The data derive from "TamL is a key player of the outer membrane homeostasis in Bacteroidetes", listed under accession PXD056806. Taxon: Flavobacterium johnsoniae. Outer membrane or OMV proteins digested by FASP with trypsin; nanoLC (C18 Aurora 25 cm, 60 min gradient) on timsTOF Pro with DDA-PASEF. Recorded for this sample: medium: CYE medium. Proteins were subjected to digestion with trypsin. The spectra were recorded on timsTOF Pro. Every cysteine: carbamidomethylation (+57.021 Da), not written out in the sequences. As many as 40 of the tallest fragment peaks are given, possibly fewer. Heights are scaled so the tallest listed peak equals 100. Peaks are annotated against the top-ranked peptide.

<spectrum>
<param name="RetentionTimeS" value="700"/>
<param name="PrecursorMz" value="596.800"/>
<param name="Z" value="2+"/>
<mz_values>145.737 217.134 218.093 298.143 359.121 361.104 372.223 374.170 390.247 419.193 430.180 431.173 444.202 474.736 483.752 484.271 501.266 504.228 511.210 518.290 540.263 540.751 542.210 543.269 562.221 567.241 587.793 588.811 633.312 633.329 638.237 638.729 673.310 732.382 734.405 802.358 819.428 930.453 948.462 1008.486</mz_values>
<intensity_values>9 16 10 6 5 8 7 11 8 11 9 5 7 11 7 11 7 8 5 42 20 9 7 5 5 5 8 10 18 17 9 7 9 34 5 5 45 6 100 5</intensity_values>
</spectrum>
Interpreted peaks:
m/z 518.290: y4
m/z 633.312: y5
m/z 732.382: y6
m/z 819.428: y7
m/z 948.462: y8
m/z 474.736: y8++
m/z 540.263: y9++
m/z 374.170: b3
m/z 372.223: y3-NH3
m/z 501.266: y4-NH3
m/z 930.453: y8-H2O
m/z 217.134: a2
m/z 587.793: p-H2O++
m/z 359.121: DEN internal
m/z 431.173: ESVD internal
Candidate: LMESVDENKK
Conf.: 99%
Molecular formula: C49H85N13O19S | Backbone bonds with an ion: 6 of 9 | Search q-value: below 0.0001 | Species: Flavobacterium johnsoniae | Neutral mass: 1191.585 Da | Residues whose order the peaks leave open: E7-K10